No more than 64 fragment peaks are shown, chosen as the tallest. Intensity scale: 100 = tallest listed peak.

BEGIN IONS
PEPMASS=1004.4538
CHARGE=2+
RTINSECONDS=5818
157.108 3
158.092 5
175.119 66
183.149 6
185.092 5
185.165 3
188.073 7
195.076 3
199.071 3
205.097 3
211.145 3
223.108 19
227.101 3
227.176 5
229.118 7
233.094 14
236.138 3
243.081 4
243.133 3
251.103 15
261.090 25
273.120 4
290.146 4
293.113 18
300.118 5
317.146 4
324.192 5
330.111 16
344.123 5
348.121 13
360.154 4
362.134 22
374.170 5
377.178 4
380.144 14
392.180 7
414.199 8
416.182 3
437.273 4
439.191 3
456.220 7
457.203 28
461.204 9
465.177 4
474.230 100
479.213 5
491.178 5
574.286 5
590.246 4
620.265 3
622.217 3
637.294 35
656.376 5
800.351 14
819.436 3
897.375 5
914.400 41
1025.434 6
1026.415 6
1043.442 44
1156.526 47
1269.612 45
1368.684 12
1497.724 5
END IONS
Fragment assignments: 175.119 -> y1 +R, 290.146 -> y2 +D, 377.178 -> y3 +S, 474.230 -> y4 +P, 637.294 -> y5 +Y, 800.351 -> y6 +Y, 914.400 -> y7 +N, 1043.442 -> y8 +E, 1156.526 -> y9 +L, 1269.612 -> y10 +L, 1368.684 -> y11 +V, 1497.724 -> y12 +E, 261.090 -> b2 +ME, 348.121 -> b3 +S, 157.108 -> y1-H2O, 158.092 -> y1-NH3, 273.120 -> y2-NH3, 360.154 -> y3-NH3, 456.220 -> y4-H2O, 457.203 -> y4-NH3, 620.265 -> y5-NH3, 897.375 -> y7-NH3, 1025.434 -> y8-H2O, 1026.415 -> y8-NH3, 243.081 -> b2-H2O, 330.111 -> b3-H2O, 622.217 -> b5-H2O, 233.094 -> a2, 185.092 -> int PS, 223.108 -> int SY-CO, 227.176 -> int LL, 229.118 -> int EV, 243.133 -> int LE, 251.103 -> int SY, 293.113 -> int YE, 300.118 -> int PSD, 362.134 -> int ESY-H2O, 374.170 -> int YEV-H2O, 380.144 -> int ESY, 392.180 -> int YEV, 479.213 -> int SYEV
Putative peptide: MESYEVLLENYYPSDR (0.99)
Calculated mass: 2006.8932 Da; Precursor error: -0.1 ppm; Explained intensity: 87%; Protein: Sulfate adenylyltransferase (sat, A0A0B6AI89); Position in protein: 230-245; Protein's organism: Priestia megaterium

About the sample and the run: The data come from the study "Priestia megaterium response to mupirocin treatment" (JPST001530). Species: Priestia megaterium NBRC 15308 = ATCC 14581. The sample: strain: NBRC 15308 (ATCC 14581). Proteins were cut into peptides with trypsin. Measurements were performed with Q Exactive as the instrument.